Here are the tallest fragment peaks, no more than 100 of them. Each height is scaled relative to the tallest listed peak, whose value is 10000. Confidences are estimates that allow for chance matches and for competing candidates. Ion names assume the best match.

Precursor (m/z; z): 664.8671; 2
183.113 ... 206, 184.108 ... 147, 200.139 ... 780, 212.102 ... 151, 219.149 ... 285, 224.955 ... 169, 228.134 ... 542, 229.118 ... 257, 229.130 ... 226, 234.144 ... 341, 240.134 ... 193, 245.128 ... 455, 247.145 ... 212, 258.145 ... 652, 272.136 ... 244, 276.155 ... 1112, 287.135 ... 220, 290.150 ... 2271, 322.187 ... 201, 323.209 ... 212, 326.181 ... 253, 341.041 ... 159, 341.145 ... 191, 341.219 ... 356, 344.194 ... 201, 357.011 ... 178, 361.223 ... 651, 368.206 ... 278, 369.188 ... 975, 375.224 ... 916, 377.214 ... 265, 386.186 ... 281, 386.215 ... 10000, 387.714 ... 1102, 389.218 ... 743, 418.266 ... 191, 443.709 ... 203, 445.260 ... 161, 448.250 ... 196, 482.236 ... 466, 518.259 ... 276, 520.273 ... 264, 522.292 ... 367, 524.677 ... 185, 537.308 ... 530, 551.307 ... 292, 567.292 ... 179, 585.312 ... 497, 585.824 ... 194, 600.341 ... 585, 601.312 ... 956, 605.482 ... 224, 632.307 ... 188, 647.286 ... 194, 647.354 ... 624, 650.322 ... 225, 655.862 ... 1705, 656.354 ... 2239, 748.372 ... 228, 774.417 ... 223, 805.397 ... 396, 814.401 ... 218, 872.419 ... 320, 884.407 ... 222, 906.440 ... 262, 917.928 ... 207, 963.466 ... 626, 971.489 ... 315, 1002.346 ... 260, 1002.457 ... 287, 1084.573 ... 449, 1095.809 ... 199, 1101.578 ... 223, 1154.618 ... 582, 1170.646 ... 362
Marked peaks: 290.150 y(2)+ | 389.218 y(3)+ | 774.417 y(7)+ | 387.714 y(7)++ | 551.307 y(10)++ | 228.134 b(2)+ | 341.219 b(3)+ | 656.354 b(6)+ | 1154.618 b(11)+ | 272.136 y(2)-H2O+ | 585.312 y(5)-NH3+ | 872.419 y(8)-NH3+ | 971.489 y(9)-NH3+ | 1084.573 y(10)-NH3+ | 323.209 b(3)-H2O+ | 537.308 b(5)-H2O+ | 200.139 a(2)+ | 655.862 precursor-H2O++ | 386.215 internal TAGR
Suggested sequence: QVLVDTAGRVDR, probability 99%
Modified residues: none
Elemental formula: C55H97N19O19
Theoretical neutral mass: 1327.7208 Da
Matched intensity: 56%
Bond coverage: 7 of 11
Species: Chlorobaculum tepidum
Observed mass: 1327.720 Da

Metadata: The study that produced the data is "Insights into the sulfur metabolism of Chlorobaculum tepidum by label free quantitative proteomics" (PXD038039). Source organism: Chlorobaculum tepidum TLS. Recorded for this sample: material: whole cell lysate; time: 40 hours post incubation. Enzyme: trypsin. The method of fragmentation was HCD.